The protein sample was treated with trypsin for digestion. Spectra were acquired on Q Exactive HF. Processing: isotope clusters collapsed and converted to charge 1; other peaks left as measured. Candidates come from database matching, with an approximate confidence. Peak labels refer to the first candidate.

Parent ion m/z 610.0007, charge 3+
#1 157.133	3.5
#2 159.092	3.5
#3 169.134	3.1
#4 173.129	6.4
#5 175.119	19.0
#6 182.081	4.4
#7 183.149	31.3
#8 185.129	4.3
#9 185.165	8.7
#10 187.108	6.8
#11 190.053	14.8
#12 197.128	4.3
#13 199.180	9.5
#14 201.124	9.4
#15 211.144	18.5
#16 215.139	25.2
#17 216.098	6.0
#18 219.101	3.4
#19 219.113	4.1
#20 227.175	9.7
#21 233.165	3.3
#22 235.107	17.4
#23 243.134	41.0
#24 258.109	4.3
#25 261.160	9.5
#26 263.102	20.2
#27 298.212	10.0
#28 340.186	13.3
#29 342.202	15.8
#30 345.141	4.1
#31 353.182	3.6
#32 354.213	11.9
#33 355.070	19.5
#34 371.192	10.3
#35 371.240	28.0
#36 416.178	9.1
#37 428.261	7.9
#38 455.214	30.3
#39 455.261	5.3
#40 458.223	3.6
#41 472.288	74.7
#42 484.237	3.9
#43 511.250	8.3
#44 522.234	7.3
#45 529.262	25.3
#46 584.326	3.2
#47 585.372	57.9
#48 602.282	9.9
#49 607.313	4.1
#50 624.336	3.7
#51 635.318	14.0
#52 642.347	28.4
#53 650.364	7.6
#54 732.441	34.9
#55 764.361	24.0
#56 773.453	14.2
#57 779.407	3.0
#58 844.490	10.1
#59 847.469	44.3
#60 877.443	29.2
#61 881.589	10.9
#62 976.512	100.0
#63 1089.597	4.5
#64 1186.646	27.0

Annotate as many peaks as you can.
175.12 y1; 371.24 y3; 472.29 y4; 585.37 y5; 732.44 y6; 847.47 y7; 976.51 y8; 1089.60 y9; 1186.65 y10; 650.36 y11^2; 416.18 b4; 529.26 b5; 642.35 b6; 354.21 y3-NH3; 455.26 y4-NH3; 511.25 b5-H2O; 624.34 b6-H2O; 169.13 PV-CO internal; 183.15 IP-CO internal; 197.13 PV internal; 199.18 LI-CO internal; 211.14 IP internal; 215.14 IT internal; 216.10 SQ internal; 227.18 LI internal; 233.17 FI-CO internal; 235.11 DF-CO internal; 243.13 EL internal; 258.11 QE internal; 261.16 FI internal; 263.10 DF internal; 340.19 PIE internal; 345.14 SQE internal; 353.18 QEL-H2O internal; 371.19 QEL internal; 455.21 PIED internal; 458.22 SQEL internal; 602.28 PIEDF internal

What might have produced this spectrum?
{"ASQELIPIEDFITPVR": 0.99}

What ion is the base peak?
You are looking at y8 at m/z 976.512, which corresponds to the last 8 residues (EDFITPVR), charge 1+.

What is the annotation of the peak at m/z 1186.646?
The peak at m/z 1186.646 comes from y10, that is, the last 10 residues (PIEDFITPVR), charge 1+.

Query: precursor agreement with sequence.
The m/z should be 609.9999 in theory, so the error is +1.3 ppm.